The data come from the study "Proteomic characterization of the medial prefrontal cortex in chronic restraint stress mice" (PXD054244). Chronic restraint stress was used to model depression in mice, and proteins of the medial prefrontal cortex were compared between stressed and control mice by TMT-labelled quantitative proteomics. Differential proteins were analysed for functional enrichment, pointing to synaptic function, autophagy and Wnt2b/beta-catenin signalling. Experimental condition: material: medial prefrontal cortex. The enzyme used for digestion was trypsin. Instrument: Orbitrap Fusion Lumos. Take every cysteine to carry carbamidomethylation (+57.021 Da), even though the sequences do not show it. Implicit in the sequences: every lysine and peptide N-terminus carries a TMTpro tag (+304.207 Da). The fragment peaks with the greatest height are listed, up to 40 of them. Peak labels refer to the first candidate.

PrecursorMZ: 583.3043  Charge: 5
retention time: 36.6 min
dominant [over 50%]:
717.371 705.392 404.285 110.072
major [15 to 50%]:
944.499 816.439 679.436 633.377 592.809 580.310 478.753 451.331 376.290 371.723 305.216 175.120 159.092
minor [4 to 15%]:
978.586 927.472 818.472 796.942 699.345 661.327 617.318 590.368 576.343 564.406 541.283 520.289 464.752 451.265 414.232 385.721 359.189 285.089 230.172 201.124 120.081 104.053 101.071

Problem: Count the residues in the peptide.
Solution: It has 21 residues.

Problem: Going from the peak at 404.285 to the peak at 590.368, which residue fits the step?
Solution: The gap comes to 186.083. The residue that fits is tryptophan (W), residue mass 186.079.

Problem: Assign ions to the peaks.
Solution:
- y1 +R, 175.12
- y3 +YL, 451.27
- y4 +E, 580.31
- y5 +H, 717.37
- y5^2+, 359.19
- y6 +V, 816.44
- y7 +Q, 944.50
- y8^2+ +H, 541.28
- y15^3+, 617.32
- b1 +V, 404.29
- b2 +W, 590.37
- b3 +D, 705.39
- b4 +L, 818.47
- y7-17, 927.47
- a1, 376.29
- Q immonium, 101.07
- M immonium, 104.05
- H immonium, 110.07
- W immonium, 159.09
- cleaved tag, 305.22

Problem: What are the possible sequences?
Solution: VWDLNMEGRPVETHQVHEYLR - secure, 99%

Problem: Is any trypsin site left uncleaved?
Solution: The peptide contains none.

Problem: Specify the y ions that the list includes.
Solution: y1, y3, y4, y5, y6, y7, y8 and y15.